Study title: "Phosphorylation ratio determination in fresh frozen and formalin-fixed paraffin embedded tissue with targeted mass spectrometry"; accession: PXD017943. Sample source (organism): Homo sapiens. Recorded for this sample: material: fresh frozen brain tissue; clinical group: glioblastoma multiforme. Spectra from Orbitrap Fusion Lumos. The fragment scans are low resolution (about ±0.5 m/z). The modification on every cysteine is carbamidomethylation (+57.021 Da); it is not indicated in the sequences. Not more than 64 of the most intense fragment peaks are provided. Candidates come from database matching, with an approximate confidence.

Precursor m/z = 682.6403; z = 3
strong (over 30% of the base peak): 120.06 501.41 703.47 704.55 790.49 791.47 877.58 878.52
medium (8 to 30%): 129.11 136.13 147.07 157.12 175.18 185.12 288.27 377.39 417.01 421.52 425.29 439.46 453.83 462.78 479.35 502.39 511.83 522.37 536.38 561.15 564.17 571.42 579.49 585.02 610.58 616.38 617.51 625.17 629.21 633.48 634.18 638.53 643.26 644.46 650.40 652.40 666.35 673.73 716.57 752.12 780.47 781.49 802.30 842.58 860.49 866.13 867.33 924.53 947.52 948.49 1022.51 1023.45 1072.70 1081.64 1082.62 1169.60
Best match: LAQHNSFS[+79.9663]GFSSSDNVLR, probability 0.60 or LAQHNS[+79.9663]FSGFSSSDNVLR, probability 0.35
Localization is not certain.
Protein: Raftlin-2 (RFTN2, Q52LD8); Organism: Homo sapiens
Fragment annotation (first sequence): 120.06 F immonium | 877.58 y8 | 790.49 y7 | 703.47 y6 | 501.41 y4 | 616.38 y5 | 175.18 y1 | 650.40 precursor-H3PO4+++ | 511.83 b9++ | 288.27 y2 | 462.78 b9-H3PO4++ | 780.47 b7-H2O | 502.39 y4 M+1 | 924.53 b9-H3PO4 | 439.46 y8++ | 947.52 b8-H2O | 536.38 b10-H3PO4++ or a5 | 185.12 b2 | 1022.51 b9 | 1169.60 b10 | 1081.64 y10 | 860.49 y8-NH3 | 625.17 y11++